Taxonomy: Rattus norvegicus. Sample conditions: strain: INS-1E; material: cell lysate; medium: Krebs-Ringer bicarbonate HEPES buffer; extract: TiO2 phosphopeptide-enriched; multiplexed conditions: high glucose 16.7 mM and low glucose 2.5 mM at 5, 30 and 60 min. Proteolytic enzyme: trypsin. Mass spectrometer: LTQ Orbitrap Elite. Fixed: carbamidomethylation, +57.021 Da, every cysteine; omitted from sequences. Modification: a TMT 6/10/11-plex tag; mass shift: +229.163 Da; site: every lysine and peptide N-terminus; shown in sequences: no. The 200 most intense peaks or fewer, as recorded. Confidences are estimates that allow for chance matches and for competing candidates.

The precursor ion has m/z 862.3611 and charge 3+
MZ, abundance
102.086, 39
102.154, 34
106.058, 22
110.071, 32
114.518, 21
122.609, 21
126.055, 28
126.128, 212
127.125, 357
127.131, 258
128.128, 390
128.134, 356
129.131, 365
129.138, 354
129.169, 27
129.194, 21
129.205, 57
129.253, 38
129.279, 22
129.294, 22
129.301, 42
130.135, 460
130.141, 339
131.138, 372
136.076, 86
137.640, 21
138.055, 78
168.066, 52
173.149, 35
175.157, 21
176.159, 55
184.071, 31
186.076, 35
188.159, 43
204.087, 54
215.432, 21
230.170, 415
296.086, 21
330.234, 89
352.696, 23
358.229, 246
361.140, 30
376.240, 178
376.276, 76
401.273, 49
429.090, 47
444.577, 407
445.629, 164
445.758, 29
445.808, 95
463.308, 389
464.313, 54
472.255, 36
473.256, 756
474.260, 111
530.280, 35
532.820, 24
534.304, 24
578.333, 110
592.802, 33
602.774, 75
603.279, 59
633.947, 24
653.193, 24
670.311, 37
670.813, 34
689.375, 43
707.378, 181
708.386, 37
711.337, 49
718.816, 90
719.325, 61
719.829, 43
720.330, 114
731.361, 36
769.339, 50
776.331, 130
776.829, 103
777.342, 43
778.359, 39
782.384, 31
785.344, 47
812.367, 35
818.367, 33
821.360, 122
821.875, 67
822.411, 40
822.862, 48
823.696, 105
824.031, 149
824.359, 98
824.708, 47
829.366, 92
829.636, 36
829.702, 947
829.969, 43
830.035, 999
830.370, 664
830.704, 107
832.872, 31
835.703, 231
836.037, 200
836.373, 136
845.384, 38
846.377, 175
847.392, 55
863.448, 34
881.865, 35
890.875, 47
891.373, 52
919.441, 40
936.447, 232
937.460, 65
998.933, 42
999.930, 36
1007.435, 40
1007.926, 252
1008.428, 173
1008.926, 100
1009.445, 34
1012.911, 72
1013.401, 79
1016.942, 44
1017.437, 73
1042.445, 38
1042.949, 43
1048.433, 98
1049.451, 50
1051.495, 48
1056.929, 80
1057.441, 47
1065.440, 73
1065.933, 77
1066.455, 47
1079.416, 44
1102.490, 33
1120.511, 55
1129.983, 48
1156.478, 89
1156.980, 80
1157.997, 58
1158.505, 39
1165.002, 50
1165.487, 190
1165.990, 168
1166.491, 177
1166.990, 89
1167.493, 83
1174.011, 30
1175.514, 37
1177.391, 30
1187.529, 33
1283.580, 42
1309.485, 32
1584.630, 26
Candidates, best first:
1. QN[Deamidated]GSNDS[Phospho]DRYSDNDEDSK, probability 90%
Mods: deamidation on N2 and phosphorylation on S7; Formula: C93[13C]8H156N27[15N]2O48P; Calculated mass: 2584.0604 Da; Intensity explained: 64%; Bonds covered: 11 of 17; Protein match: Lamina-associated polypeptide 2, isoform beta (Tmpo, Q62733); Protein positions: 173-190; Precursor neutral mass: 2584.061 Da; Residues the ladder does not order: S4-N5, S7-D12
Ions assigned:
- y1, 376.28
- y2, 463.31
- y3, 578.33
- y4, 707.38
- y5, 822.41
- y6, 936.45
- y16²⁺, 1056.93
- b1, 358.23
- b2, 473.26
- b3, 530.28
- b5, 731.36
- b6, 846.38
- y4-H2O, 689.38
- y8-H2O, 1120.51
- y10-H2O²⁺, 720.33
- y12-H3PO4²⁺, 821.36
- y16-H3PO4²⁺, 1007.93
- y17-H3PO4²⁺, 1065.44
- b6-NH3, 829.37
- b11-H3PO4²⁺, 718.82
- b12-H3PO4²⁺, 776.33
- b14-H3PO4²⁺, 890.88
- b16-H3PO4²⁺, 1012.91
- a1, 330.23
- parent-H3PO4³⁺, 829.70
- Imm-Y, 136.08
- tag ion, 230.17
- tag reporter, 126.13
- tag reporter, 127.13
- tag reporter, 127.13
- tag reporter, 128.13
- tag reporter, 128.13
- tag reporter, 129.13
- tag reporter, 129.14
- tag reporter, 130.14
- tag reporter, 130.14
- tag reporter, 131.14
- y2 isotope, 464.31
- b2 isotope, 474.26
- y4 isotope, 708.39
- b12-H3PO4²⁺ isotope, 776.83
- parent-H3PO4³⁺ isotope, 830.04
- parent-H3PO4³⁺ 2nd isotope, 830.37
- parent-H3PO4³⁺ 3rd isotope, 830.70
- b14-H3PO4²⁺ isotope, 891.37
- y16-H3PO4²⁺ isotope, 1008.43
- y16-H3PO4²⁺ 2nd isotope, 1008.93
- y17-H3PO4²⁺ isotope, 1065.93